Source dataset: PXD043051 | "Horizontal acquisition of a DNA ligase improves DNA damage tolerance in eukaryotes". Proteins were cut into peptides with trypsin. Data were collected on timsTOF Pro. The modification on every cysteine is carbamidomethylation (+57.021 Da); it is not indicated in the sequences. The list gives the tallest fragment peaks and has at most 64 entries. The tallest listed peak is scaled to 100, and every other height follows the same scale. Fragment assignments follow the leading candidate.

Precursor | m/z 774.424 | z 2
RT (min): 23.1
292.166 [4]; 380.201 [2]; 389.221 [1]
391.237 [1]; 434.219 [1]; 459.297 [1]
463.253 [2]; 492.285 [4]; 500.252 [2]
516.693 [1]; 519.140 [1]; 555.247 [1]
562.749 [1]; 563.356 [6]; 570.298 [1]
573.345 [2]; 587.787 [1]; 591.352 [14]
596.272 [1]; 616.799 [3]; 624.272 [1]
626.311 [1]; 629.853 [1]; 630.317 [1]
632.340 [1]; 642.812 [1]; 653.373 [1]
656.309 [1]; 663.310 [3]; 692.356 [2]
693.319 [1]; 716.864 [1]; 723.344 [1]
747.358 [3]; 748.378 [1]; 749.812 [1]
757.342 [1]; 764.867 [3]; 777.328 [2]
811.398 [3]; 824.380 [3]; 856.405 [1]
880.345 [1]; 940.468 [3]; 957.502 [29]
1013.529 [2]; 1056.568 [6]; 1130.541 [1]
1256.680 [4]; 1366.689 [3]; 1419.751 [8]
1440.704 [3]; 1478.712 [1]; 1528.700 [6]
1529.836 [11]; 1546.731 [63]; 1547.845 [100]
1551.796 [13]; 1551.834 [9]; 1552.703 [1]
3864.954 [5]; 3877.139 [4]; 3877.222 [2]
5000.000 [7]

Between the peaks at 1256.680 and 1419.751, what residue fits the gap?
A gap of 163.071 fits tyrosine (Y), residue mass 163.063.

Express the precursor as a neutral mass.
1546.833 Da, which is the difference m/z − 1.00728 multiplied by 2.

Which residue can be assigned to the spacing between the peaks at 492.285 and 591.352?
The spacing of 99.067 matches valine (V), whose residue mass is 99.068.

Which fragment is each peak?
389.221: y4
632.340: y6
747.358: y7
957.502: y9
1056.568: y10
1256.680: y12
1419.751: y13
292.166: b2
492.285: b4
591.352: b5
940.468: y9-NH3
573.345: b5-H2O
692.356: b13-H2O^2
563.356: a5
1547.845: precursor
463.253: internal YSIV

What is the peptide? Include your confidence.
KYSIVPIDKDGNAK, almost certain, 99%

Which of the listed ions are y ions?
y4, y6, y7, y9, y10, y12 and y13.